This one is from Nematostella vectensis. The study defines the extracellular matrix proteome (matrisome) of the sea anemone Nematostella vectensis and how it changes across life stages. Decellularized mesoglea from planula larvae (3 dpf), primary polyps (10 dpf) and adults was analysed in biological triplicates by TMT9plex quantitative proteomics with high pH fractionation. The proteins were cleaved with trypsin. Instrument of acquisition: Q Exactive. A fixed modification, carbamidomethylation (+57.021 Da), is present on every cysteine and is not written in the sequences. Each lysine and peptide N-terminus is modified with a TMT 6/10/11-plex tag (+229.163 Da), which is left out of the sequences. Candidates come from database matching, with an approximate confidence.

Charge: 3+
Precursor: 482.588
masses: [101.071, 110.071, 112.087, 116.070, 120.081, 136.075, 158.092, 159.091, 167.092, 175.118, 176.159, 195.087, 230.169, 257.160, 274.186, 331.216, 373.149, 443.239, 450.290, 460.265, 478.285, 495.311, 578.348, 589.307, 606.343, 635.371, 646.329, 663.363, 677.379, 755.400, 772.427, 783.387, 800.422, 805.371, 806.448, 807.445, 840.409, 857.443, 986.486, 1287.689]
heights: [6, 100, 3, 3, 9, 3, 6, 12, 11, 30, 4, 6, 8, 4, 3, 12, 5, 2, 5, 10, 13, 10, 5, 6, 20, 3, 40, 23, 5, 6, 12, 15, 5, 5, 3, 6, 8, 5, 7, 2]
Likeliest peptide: TFQGHGEWVR
Confidence: very high, 99%
Modified residues: only the fixed ones
Chemical formula: C63[13C]4H97N18[15N]O17
Calculated monoisotopic mass: 1444.7414 Da
Share of listed intensity explained: 89%
Backbone bonds with an ion: 9 of 9
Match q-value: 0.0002
Species: Nematostella vectensis
Annotation: imm Q = 101.071, imm H = 110.071, imm R-NH3 = 112.087, imm F = 120.081, y1-NH3 = 158.092, imm W = 159.091, int(GH-CO) = 167.092, y1 = 175.118, int(GH) = 195.087, cleaved tag = 230.169, y2-NH3 = 257.160, y2 = 274.186, b1 = 331.216, int(GEW) = 373.149, y3-NH3 = 443.239, a2 = 450.290, y3 = 460.265, b2 = 478.285, a3 = 578.348, y4 = 589.307, b3 = 606.343, a4 = 635.371, y5 = 646.329, b4 = 663.363, a5 = 772.427, y6 = 783.387, b5 = 800.422, y7 = 840.409, b6 = 857.443, b7 = 986.486